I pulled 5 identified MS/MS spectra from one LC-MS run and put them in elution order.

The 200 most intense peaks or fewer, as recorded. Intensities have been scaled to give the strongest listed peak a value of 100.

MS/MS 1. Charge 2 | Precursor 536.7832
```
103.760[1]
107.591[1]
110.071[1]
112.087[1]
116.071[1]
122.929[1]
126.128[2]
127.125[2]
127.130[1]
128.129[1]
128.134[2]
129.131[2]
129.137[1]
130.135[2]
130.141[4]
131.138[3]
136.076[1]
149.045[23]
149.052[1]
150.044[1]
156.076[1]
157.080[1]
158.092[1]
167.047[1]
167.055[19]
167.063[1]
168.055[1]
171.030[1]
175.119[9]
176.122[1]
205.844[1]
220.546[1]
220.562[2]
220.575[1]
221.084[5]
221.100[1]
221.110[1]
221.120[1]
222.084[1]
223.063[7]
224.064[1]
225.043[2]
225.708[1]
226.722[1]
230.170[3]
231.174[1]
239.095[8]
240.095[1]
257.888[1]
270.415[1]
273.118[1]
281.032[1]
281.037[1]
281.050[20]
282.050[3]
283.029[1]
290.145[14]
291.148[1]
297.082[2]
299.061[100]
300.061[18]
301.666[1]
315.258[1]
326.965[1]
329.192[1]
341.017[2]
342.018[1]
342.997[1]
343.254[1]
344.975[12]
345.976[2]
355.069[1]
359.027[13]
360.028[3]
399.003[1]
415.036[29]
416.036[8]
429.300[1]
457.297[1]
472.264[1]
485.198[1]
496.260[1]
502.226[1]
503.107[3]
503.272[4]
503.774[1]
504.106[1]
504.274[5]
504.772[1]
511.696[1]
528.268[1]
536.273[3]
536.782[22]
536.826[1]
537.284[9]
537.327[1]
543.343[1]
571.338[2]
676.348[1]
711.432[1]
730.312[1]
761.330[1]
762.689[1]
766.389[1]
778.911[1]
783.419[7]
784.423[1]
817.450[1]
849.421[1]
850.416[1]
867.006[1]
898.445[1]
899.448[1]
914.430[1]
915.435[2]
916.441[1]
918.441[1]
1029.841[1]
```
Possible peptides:
- (+229.16)-LNNPDDR (confidence 90%)
Elemental formula: C41[13C]4H74N13[15N]O16
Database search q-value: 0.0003
Order not shown by the fragments: P4-D5
Interpreted peaks:
| m/z | ion |
|---|---|
| 112.087 | immonium R-NH3 |
| 126.128 | reporter |
| 127.125 | reporter |
| 127.130 | reporter |
| 128.129 | reporter |
| 128.134 | reporter |
| 129.131 | reporter |
| 129.137 | reporter |
| 130.135 | reporter |
| 130.141 | reporter |
| 131.138 | reporter |
| 158.092 | y1-NH3 |
| 175.119 | y1 |
| 176.122 | y1 13C |
| 230.170 | intact tag |
| 231.174 | intact tag 13C |
| 273.118 | y2-NH3 |
| 290.145 | y2 |
| 291.148 | y2 13C |
| 315.258 | a1 |
| 343.254 | b1 |
| 429.300 | a2 |
| 457.297 | b2 |
| 485.198 | y4-NH3 |
| 502.226 | y4 |
| 528.268 | parent-NH3(2+) |
| 536.782 | parent(2+) |
| 537.284 | parent(2+) 13C |
| 543.343 | a3 |
| 571.338 | b3 |
| 730.312 | y6 |
| 766.389 | b5-NH3 |
| 783.419 | b5 |
| 784.423 | b5 13C |
| 898.445 | b6 |
| 899.448 | b6 13C |

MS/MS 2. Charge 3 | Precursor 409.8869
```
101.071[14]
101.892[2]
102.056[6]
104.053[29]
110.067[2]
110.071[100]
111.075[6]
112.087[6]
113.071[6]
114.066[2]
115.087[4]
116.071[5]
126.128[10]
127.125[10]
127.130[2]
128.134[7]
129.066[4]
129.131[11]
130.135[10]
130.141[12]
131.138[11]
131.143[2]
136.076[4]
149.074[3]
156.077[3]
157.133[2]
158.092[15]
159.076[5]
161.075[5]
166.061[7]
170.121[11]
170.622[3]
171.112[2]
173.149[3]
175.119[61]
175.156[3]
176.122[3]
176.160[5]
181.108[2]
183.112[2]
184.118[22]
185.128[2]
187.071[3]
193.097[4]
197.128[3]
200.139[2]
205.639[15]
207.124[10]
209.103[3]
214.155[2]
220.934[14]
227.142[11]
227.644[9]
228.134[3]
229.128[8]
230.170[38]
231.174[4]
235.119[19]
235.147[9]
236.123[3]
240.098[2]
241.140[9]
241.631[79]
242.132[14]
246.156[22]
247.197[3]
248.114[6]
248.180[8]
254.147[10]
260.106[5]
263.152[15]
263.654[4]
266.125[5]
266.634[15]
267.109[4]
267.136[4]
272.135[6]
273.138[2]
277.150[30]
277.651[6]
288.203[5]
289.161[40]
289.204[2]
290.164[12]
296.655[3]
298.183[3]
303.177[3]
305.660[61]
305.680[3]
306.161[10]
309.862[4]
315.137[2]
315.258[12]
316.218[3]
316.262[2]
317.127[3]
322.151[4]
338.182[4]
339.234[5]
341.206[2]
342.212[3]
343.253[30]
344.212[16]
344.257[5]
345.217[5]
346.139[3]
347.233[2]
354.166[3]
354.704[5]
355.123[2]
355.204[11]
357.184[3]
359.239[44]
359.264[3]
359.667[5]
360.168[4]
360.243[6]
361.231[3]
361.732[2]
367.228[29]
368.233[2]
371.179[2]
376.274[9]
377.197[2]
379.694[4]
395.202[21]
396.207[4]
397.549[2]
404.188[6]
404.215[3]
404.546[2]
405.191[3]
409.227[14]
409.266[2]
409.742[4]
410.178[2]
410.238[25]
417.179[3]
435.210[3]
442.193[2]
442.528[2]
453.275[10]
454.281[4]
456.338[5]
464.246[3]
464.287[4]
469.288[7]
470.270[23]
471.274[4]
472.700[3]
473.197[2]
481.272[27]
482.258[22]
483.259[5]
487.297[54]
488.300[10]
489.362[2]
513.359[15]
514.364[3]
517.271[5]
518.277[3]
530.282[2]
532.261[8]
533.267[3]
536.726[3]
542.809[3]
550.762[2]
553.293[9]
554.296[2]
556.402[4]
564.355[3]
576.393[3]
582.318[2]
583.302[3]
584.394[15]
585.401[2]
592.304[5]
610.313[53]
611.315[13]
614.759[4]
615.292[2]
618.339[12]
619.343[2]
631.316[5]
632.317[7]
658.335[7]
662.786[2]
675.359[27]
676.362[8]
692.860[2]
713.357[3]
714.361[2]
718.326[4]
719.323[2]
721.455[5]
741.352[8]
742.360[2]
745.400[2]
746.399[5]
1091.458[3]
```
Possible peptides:
- (+229.16)-HDAGMQLAR (confidence 99%)
Elemental formula: C48[13C]4H87N16[15N]O15S
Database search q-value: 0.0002
Protein's organism: Oceanidesulfovibrio marinus
Order not shown by the fragments: none
Interpreted peaks:
| m/z | ion |
|---|---|
| 101.071 | immonium Q |
| 104.053 | immonium M |
| 110.071 | immonium H |
| 111.075 | immonium H 13C |
| 112.087 | immonium R-NH3 |
| 126.128 | reporter |
| 127.125 | reporter |
| 127.130 | reporter |
| 128.134 | reporter |
| 129.066 | internal AG |
| 129.131 | reporter |
| 130.135 | reporter |
| 130.141 | reporter |
| 131.138 | reporter |
| 131.143 | reporter |
| 157.133 | internal LA-CO |
| 158.092 | y1-NH3 |
| 159.076 | internal DA-CO |
| 175.119 | y1 |
| 176.122 | y1 13C |
| 184.118 | b1(2+) |
| 185.128 | internal LA |
| 187.071 | internal DA |
| 229.128 | y2-NH3 |
| 230.170 | intact tag |
| 231.174 | intact tag 13C |
| 241.631 | b2(2+) |
| 242.132 | b2(2+) 13C |
| 246.156 | y2 |
| 260.106 | internal MQ |
| 277.150 | b3(2+) |
| 277.651 | b3(2+) 13C |
| 296.655 | b4-H2O(2+) |
| 305.660 | b4(2+) |
| 306.161 | b4(2+) 13C |
| 317.127 | internal GMQ |
| 338.182 | y6(2+) |
| 339.234 | a1 |
| 342.212 | y3-NH3 |
| 359.239 | y3 |
| 367.228 | b1 |
| 368.233 | b1 13C |
| 371.179 | b5(2+) |
| 404.215 | parent-NH3(3+) |
| 404.546 | parent-NH3(3+) 13C |
| 435.210 | b6(2+) |
| 464.246 | b2-H2O |
| 469.288 | y4-H2O |
| 470.270 | y4-NH3 |
| 471.274 | y4-NH3 13C |
| 482.258 | b2 |
| 483.259 | b2 13C |
| 487.297 | y4 |
| 488.300 | y4 13C |
| 553.293 | b3 |
| 554.296 | b3 13C |
| 582.318 | a4 |
| 592.304 | b4-H2O |
| 610.313 | b4 |
| 611.315 | b4 13C |
| 618.339 | y5 |
| 619.343 | y5 13C |
| 658.335 | y6-NH3 |
| 675.359 | y6 |
| 676.362 | y6 13C |
| 713.357 | a5 |
| 714.361 | a5 13C |
| 741.352 | b5 |
| 742.360 | b5 13C |
| 746.399 | y7 |
Probable co-eluting peptide: (+229.16)-ILGAHPHEQDGEHGYR/5 at m/z 409.81, with y3 395.202, b2 456.338, b3 513.359, y4 532.261, b4 584.394, y6 718.326, b5 721.455

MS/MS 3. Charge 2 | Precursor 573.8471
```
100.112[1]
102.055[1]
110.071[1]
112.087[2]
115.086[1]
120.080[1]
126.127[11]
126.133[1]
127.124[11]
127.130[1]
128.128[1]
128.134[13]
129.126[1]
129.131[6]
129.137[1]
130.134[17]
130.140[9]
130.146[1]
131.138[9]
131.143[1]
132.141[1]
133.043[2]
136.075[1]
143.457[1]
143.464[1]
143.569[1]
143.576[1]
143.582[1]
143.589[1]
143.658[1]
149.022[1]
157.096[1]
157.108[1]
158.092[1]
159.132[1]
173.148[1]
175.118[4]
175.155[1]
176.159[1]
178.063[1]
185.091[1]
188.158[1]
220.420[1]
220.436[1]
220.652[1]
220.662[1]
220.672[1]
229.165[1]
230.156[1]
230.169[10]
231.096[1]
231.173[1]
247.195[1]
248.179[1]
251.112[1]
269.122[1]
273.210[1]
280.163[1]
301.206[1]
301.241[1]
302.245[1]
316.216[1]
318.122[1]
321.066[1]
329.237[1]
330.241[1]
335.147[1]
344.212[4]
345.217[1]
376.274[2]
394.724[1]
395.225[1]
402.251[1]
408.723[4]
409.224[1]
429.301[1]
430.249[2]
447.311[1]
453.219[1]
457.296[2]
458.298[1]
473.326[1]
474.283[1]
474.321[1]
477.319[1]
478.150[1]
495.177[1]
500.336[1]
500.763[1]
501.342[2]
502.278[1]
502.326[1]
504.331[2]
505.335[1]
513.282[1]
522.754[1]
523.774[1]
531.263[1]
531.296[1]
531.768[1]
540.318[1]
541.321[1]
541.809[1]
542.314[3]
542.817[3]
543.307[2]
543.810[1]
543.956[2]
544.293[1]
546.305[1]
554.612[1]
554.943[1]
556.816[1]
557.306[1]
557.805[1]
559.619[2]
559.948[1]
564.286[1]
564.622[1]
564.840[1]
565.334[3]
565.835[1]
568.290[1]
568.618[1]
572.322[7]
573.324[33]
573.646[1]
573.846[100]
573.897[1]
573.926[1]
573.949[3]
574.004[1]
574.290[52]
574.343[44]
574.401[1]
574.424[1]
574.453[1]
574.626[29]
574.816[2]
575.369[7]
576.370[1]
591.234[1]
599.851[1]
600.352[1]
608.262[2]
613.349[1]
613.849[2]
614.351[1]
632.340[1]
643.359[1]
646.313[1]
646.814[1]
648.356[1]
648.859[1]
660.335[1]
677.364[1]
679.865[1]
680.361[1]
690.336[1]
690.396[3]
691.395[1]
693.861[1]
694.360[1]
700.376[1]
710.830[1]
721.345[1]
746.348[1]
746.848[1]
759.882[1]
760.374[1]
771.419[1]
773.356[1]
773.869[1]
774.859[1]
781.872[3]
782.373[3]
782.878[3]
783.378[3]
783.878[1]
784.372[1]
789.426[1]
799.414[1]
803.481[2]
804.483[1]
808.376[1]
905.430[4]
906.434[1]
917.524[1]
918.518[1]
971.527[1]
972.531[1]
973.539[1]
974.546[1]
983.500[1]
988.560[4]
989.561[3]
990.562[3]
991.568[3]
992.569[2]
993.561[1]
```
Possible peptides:
- (+229.16)-NLDAGAK(+229.16) (confidence 98%)
Elemental formula: C44[13C]8H89N11[15N]2O15
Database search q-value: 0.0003
Protein's organism: Oceanidesulfovibrio marinus
Order not shown by the fragments: D3-A4
Interpreted peaks:
| m/z | ion |
|---|---|
| 126.127 | reporter |
| 126.133 | reporter |
| 127.124 | reporter |
| 127.130 | reporter |
| 128.128 | reporter |
| 128.134 | reporter |
| 129.126 | reporter |
| 129.131 | reporter |
| 129.137 | reporter |
| 130.134 | reporter |
| 130.140 | reporter |
| 130.146 | reporter |
| 131.138 | reporter |
| 131.143 | reporter |
| 132.141 | reporter 13C |
| 230.169 | intact tag |
| 231.173 | intact tag 13C |
| 316.216 | a1 |
| 344.212 | b1 |
| 345.217 | b1 13C |
| 376.274 | y1 |
| 429.301 | a2 |
| 447.311 | y2 |
| 457.296 | b2 |
| 458.298 | b2 13C |
| 504.331 | y3 |
| 505.335 | y3 13C |
| 564.840 | parent-H2O(2+) |
| 565.334 | parent-NH3(2+) |
| 565.835 | parent-NH3(2+) 13C |
| 573.846 | parent(2+) |
| 643.359 | b4 |
| 690.396 | y5 |
| 691.395 | y5 13C |
| 700.376 | b5 |
| 771.419 | b6 |
| 803.481 | y6 |
| 804.483 | y6 13C |

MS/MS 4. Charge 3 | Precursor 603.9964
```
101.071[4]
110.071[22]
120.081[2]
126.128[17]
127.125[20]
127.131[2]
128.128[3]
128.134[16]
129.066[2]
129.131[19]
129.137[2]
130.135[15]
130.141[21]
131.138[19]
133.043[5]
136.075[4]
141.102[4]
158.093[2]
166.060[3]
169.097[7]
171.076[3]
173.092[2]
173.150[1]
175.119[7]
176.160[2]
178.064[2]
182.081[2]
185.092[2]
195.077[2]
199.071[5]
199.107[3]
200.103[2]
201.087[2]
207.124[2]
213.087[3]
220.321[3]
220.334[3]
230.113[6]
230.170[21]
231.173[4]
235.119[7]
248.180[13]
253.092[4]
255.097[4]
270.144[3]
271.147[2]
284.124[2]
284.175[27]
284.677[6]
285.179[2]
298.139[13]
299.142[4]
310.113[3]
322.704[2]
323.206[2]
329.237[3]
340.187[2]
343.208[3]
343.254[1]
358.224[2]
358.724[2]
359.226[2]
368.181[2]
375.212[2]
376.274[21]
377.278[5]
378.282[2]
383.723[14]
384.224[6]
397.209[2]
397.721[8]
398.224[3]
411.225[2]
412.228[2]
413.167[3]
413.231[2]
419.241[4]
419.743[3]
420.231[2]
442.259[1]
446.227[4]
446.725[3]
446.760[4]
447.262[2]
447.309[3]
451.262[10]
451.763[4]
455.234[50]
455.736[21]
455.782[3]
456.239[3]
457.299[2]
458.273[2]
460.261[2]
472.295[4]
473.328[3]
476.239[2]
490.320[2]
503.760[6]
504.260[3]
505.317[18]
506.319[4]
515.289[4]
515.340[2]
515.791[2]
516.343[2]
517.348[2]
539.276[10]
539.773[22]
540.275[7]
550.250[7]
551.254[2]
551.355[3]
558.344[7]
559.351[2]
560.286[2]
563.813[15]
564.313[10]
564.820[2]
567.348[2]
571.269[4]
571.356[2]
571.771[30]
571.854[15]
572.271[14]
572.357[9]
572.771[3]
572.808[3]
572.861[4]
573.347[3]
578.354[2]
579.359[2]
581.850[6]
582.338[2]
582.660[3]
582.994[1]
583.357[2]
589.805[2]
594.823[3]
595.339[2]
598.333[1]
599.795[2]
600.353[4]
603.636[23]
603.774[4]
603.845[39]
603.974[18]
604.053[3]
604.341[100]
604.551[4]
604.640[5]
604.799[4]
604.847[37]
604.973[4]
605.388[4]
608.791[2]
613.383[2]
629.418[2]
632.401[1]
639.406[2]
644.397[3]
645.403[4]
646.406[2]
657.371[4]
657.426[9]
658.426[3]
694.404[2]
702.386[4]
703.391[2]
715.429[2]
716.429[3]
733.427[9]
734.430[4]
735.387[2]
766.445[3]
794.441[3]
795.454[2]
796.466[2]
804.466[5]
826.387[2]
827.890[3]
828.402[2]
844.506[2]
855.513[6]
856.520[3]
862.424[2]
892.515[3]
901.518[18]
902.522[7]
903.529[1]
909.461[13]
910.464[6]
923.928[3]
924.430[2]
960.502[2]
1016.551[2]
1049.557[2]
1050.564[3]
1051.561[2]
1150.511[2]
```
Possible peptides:
- (+229.16)-LEQGHDPAEVEK(+229.16) (confidence 99%)
Elemental formula: C73[13C]8H130N18[15N]2O26
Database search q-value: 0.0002
Order not shown by the fragments: E9-V10
Interpreted peaks:
| m/z | ion |
|---|---|
| 101.071 | immonium Q |
| 110.071 | immonium H |
| 126.128 | reporter |
| 127.125 | reporter |
| 127.131 | reporter |
| 128.128 | reporter |
| 128.134 | reporter |
| 129.131 | reporter |
| 129.137 | reporter |
| 130.135 | reporter |
| 130.141 | reporter |
| 131.138 | reporter |
| 230.170 | intact tag |
| 231.173 | intact tag 13C |
| 284.124 | internal DPA |
| 298.139 | internal PAE |
| 299.142 | internal PAE 13C |
| 310.113 | internal GHD |
| 343.254 | b1 |
| 376.274 | y1 |
| 377.278 | y1 13C |
| 378.282 | y1 13C2 |
| 397.209 | internal PAEV |
| 397.721 | b5(2+) |
| 398.224 | b5(2+) 13C |
| 413.167 | internal DPAE |
| 442.259 | y6-H2O(2+) |
| 446.227 | b6-H2O(2+) |
| 446.725 | b6-H2O(2+) 13C |
| 451.262 | y6(2+) |
| 451.763 | y6(2+) 13C |
| 455.234 | b6(2+) |
| 455.736 | b6(2+) 13C |
| 456.239 | b6(2+) 13C2 |
| 472.295 | b2 |
| 503.760 | b7(2+) |
| 504.260 | b7(2+) 13C |
| 505.317 | y2 |
| 506.319 | y2 13C |
| 539.276 | b8(2+) |
| 582.338 | b3-H2O |
| 600.353 | b3 |
| 657.371 | b4 |
| 733.427 | y4 |
| 734.430 | y4 13C |
| 794.441 | b5 |
| 804.466 | y5 |
| 901.518 | y6 |
| 902.522 | y6 13C |
| 903.529 | y6 13C2 |
| 909.461 | b6 |
| 910.464 | b6 13C |
| 1016.551 | y7 |

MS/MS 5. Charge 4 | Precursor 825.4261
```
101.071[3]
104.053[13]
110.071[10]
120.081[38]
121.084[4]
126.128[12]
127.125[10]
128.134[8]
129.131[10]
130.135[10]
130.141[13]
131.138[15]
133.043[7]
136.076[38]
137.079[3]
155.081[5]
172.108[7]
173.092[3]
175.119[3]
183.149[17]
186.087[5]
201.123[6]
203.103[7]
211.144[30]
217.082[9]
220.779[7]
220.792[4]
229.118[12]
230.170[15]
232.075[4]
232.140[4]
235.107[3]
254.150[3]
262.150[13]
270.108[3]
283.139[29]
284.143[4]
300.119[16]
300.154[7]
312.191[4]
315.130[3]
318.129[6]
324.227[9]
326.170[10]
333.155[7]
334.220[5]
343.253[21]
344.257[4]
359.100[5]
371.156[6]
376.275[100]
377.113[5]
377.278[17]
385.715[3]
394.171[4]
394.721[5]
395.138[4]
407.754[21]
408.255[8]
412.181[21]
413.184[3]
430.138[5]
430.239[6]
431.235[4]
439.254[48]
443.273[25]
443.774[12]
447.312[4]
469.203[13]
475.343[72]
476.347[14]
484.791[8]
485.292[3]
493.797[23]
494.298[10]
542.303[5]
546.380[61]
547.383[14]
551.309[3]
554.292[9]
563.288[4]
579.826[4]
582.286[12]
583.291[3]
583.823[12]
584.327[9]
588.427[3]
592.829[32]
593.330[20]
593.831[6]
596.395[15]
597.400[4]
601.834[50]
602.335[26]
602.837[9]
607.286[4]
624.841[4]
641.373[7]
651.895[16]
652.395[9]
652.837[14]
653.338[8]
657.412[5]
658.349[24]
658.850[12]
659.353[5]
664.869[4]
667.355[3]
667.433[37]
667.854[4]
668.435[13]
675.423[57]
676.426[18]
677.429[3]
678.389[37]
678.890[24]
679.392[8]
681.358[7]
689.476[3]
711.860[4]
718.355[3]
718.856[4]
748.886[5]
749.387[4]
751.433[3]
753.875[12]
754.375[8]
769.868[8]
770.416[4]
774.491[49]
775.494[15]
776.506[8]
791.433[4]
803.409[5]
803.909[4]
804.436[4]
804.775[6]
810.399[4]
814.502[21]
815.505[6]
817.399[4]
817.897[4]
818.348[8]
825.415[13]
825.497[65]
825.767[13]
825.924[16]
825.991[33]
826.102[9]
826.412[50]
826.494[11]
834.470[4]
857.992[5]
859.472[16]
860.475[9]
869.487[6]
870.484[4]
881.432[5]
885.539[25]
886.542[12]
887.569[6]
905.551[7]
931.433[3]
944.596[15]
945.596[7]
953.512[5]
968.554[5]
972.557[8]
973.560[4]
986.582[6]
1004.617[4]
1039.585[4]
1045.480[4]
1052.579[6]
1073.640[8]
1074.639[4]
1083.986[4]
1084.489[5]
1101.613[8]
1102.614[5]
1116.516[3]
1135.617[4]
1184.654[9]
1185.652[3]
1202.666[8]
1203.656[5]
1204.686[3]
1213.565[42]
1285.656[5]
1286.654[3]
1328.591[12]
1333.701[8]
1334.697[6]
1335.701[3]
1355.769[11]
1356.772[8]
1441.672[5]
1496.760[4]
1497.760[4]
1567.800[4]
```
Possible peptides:
- (+229.16)-LPGVAFATDTMYAC(+57.02)SEPGQEGIVEAVK(+229.16) (confidence 99%)
Elemental formula: C140[13C]8H234N32[15N]2O46S2
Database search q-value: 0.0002
Protein's organism: Oceanidesulfovibrio marinus
Order not shown by the fragments: P2-V4, C14-E16, P17-Q19
Interpreted peaks:
| m/z | ion |
|---|---|
| 101.071 | immonium Q |
| 104.053 | immonium M |
| 120.081 | immonium F |
| 121.084 | immonium F 13C |
| 126.128 | reporter |
| 127.125 | reporter |
| 128.134 | reporter |
| 129.131 | reporter |
| 130.135 | reporter |
| 130.141 | reporter |
| 131.138 | reporter |
| 133.043 | immonium C(cam) |
| 136.076 | immonium Y |
| 137.079 | immonium Y 13C |
| 155.081 | internal PG |
| 173.092 | internal AT |
| 186.087 | internal GQ |
| 201.123 | internal VE-CO |
| 217.082 | internal TD |
| 229.118 | internal VE |
| 230.170 | intact tag |
| 232.075 | internal AC(+57.02) |
| 235.107 | internal YA |
| 254.150 | internal PGV |
| 283.139 | internal PGQ |
| 284.143 | internal PGQ 13C |
| 300.119 | internal TDT-H2O |
| 300.154 | internal EGI |
| 315.130 | internal GQE |
| 318.129 | internal TDT |
| 343.253 | b1 |
| 344.257 | b1 13C |
| 359.100 | internal C(+57.02)SE-H2O |
| 371.156 | internal SEPG |
| 376.275 | y1 |
| 377.113 | internal C(+57.02)SE |
| 377.278 | y1 13C |
| 395.138 | internal YAC(+57.02) |
| 412.181 | internal EPGQ |
| 413.184 | internal EPGQ 13C |
| 469.203 | internal PGQEG |
| 475.343 | y2 |
| 476.347 | y2 13C |
| 546.380 | y3 |
| 547.383 | y3 13C |
| 582.286 | internal PGQEGI |
| 583.291 | internal PGQEGI 13C |
| 596.395 | b4 |
| 597.400 | b4 13C |
| 657.412 | y4-H2O |
| 667.433 | b5 |
| 668.435 | b5 13C |
| 675.423 | y4 |
| 676.426 | y4 13C |
| 677.429 | y4 13C2 |
| 678.389 | y11(2+) |
| 678.890 | y11(2+) 13C |
| 679.392 | y11(2+) 13C2 |
| 774.491 | y5 |
| 775.494 | y5 13C |
| 814.502 | b6 |
| 815.505 | b6 13C |
| 885.539 | b7 |
| 886.542 | b7 13C |
| 887.569 | y6 |
| 944.596 | y7 |
| 945.596 | y7 13C |
| 986.582 | b8 |
| 1073.640 | y8 |
| 1074.639 | y8 13C |
| 1101.613 | b9 |
| 1102.614 | b9 13C |
| 1184.654 | b10-H2O |
| 1185.652 | b10-H2O 13C |
| 1202.666 | b10 |
| 1333.701 | b11 |
| 1334.697 | b11 13C |
| 1335.701 | b11 13C2 |
| 1355.769 | y11 |
| 1356.772 | y11 13C |
| 1496.760 | b12 |
| 1497.760 | b12 13C |
| 1567.800 | b13 |

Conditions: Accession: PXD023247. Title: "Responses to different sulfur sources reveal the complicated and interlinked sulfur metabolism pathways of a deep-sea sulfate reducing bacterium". Sample origin: Oceanidesulfovibrio marinus. Recorded for this sample: run type: fraction series; strain: CS1; material: cells. Protein cleavage by trypsin. Fragmentation by HCD; spectra measured on Q Exactive Plus.